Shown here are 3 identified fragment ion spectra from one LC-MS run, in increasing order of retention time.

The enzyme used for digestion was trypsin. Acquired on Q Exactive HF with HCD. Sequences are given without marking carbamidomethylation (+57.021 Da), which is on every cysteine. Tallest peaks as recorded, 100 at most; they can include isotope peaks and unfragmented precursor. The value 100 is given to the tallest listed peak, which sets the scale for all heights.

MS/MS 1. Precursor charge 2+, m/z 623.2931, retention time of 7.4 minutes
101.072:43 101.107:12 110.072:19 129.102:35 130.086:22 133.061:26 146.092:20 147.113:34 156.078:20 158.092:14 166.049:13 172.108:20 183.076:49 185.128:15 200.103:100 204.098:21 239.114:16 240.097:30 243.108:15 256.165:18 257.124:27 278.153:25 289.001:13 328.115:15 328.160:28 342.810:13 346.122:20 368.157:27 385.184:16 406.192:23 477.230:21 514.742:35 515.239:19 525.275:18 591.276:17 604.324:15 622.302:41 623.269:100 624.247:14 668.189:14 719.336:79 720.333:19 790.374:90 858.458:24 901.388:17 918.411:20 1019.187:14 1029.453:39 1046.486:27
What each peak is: y1 +K 147.113, y4 +GSD 406.192, y5 +A 477.230, y6 +N 591.276, y8 +GA 719.336, y9 +A 790.374, y10 +Q 918.411, y11 +Q 1046.486, b2 +AQ 200.103, b3 +Q 328.160, y1-H2O 129.102, y1-NH3 130.086, y10-NH3 901.388, y11-NH3 1029.453, y11-H2O^2+ 514.742, b2-NH3 183.076, a2 172.108, int(GAN) 243.108, int(QQ) 257.124, int(QQQ) 385.184, imm. Q 101.072, imm. K 101.107, y11-H2O^2+ M+1 515.239, y8 M+1 720.333
Best candidate: AQQQAGANAGSDK (0.99)
PTMs: none
Formula: C48H80N18O21
Precursor error: -2.3 ppm

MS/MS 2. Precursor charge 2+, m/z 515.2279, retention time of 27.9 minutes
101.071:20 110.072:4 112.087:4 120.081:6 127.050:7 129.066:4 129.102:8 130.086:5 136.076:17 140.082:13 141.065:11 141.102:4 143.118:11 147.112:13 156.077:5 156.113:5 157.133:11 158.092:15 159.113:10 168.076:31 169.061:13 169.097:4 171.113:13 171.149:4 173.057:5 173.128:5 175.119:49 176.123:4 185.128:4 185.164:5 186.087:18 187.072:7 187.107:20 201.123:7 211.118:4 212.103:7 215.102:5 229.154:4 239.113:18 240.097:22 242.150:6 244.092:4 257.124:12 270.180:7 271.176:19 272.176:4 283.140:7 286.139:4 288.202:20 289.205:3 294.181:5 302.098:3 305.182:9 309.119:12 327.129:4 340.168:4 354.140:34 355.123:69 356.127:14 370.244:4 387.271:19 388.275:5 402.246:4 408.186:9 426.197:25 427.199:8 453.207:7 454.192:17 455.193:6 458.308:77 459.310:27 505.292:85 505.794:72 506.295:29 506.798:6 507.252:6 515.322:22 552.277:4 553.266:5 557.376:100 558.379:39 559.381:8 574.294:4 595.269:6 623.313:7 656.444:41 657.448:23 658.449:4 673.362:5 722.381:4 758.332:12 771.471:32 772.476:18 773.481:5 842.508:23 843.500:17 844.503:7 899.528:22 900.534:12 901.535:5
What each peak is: y1 +K 147.112, y2 +F 294.181, y5 +DDA 595.269, y6 +Y 758.332, b2 +GD 173.057, y1-H2O 129.102, y1-NH3 130.086, imm. F 120.081, imm. Y 136.076
Best candidate: GDVYDDAFK (0.90)
PTMs: none
Formula: C46H64N10O17
Precursor error: -3.7 ppm

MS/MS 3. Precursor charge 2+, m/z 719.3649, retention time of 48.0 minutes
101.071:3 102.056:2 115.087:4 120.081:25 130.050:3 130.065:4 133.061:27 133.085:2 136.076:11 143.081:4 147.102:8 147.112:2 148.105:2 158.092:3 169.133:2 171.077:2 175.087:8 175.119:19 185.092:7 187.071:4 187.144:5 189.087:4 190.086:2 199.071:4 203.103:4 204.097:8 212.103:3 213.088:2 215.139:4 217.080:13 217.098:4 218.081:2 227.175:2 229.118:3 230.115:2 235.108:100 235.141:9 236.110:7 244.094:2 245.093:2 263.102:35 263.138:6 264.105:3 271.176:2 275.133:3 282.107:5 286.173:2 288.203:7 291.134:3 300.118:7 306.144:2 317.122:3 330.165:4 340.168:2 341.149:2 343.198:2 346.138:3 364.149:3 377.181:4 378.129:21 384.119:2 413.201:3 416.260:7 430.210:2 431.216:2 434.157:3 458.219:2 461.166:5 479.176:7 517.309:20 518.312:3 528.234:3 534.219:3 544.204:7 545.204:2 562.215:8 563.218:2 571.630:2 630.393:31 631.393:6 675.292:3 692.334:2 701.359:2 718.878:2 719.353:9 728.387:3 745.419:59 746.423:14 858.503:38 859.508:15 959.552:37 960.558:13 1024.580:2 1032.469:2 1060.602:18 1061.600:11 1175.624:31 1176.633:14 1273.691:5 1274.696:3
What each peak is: y1 +R 175.119, y2 +I 288.203, y3 +Q 416.260, y4 +T 517.309, y5 +L 630.393, y6 +D 745.419, y7 +L 858.503, y8 +T 959.552, y9 +T 1060.602, y10 +D 1175.624, b2 +DF 263.102, b3 +D 378.129, b4 +T 479.176, y1-NH3 158.092, y2-NH3 271.176, y6-NH3 728.387, b2-H2O 245.093, b4-H2O 461.166, b5-H2O 562.215, b6-H2O 675.292, a2 235.108, int(TT-H2O) 185.092, int(TL-CO) 187.144, int(DT-CO) 189.087, int(DT-H2O) 199.071, int(TT) 203.103, int(TQ-H2O) 212.103, int(TL) 215.139, int(DT) 217.080, int(LD) 229.118, int(TQ) 230.115, int(TLD) 330.165, int(LTQ) 343.198, int(FDT-H2O) 346.138, int(FDT) 364.149, int(DTTL) 431.216, imm. Q 101.071, imm. F 120.081, int(DT) M+1 218.081, a2 M+1 236.110, b2 M+1 264.105, y4 M+1 518.312, b5-H2O M+1 563.218, y5 M+1 631.393, y6 M+1 746.423, y7 M+1 859.508, y8 M+1 960.558, y9 M+1 1061.600, y10 M+1 1176.633
Best candidate: DFDTTLDLTQIR (0.99)
PTMs: none
Formula: C62H100N16O23
Precursor error: +0.4 ppm